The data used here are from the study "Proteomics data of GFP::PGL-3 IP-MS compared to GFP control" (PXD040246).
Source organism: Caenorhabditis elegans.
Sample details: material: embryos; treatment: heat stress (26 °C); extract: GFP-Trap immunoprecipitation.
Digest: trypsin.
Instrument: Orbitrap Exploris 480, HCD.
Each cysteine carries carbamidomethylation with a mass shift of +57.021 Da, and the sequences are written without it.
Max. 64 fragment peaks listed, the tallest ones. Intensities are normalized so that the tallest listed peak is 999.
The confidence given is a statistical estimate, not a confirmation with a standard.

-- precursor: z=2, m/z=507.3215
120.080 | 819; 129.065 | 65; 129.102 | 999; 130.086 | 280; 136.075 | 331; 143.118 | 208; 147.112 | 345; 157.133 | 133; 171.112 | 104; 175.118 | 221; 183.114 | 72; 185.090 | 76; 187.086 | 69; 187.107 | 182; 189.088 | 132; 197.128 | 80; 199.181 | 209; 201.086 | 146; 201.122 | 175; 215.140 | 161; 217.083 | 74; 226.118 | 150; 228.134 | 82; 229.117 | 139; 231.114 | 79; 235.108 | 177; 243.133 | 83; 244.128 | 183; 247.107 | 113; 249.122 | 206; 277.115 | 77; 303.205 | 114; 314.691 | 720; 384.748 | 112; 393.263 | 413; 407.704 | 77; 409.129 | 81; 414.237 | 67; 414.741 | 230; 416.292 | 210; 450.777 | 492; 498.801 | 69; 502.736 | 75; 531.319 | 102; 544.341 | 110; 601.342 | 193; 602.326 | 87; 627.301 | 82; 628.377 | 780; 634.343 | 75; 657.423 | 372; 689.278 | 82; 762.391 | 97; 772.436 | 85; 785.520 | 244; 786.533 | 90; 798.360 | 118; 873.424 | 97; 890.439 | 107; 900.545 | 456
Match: IDKLQIGVK
How sure: 0.99
Alternative assignments: n/a
Calculated mass: 1012.6281 Da | Mass error: +0.4 ppm | Share of listed intensity explained: 36% | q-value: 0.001 | From protein: peptidylprolyl isomerase (fkb-1, Q20107) | Taxon: Caenorhabditis elegans | Observed mass: 1012.628 Da
Ions assigned:
129.102 → y1-H2O
450.777 → y8++
900.545 → y8
393.263 → y7++
657.423 → y6
147.112 → y1
130.086 → y1-NH3
785.520 → y7
201.122 → a2
229.117 → b2
303.205 → y3
384.748 → y7-NH3++
544.341 → y5
498.801 → prec-NH3++